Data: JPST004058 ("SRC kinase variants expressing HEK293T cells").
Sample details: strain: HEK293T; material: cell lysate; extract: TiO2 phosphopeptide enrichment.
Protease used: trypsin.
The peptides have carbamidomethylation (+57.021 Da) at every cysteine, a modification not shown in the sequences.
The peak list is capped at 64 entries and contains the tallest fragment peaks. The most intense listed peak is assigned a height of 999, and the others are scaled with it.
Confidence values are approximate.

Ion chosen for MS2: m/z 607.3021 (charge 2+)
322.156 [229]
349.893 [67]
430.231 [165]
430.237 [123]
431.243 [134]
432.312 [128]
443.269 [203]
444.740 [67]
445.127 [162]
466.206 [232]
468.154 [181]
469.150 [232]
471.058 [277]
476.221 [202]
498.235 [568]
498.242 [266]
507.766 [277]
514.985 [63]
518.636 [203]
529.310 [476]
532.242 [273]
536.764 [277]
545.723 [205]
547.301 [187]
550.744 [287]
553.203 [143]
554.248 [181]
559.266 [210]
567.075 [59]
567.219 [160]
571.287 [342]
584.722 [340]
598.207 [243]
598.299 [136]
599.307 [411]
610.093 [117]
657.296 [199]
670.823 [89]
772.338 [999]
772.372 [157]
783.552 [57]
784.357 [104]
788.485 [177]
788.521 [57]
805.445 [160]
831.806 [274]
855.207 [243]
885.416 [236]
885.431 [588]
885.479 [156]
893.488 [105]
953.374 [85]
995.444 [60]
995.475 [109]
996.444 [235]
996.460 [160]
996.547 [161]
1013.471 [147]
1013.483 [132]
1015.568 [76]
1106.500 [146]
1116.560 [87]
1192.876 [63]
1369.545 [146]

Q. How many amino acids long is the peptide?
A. 10 residues long.

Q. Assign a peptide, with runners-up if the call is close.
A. VTQLY[Phospho]VPASR, probability 99%

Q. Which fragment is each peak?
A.
430.237: y4
498.242: y8-H2O^2
529.310: y5
598.299: parent-H2O^2
772.338: y6
784.357: b6
885.416: y7
995.475: y8-H2O
996.460: y8-NH3
1013.483: y8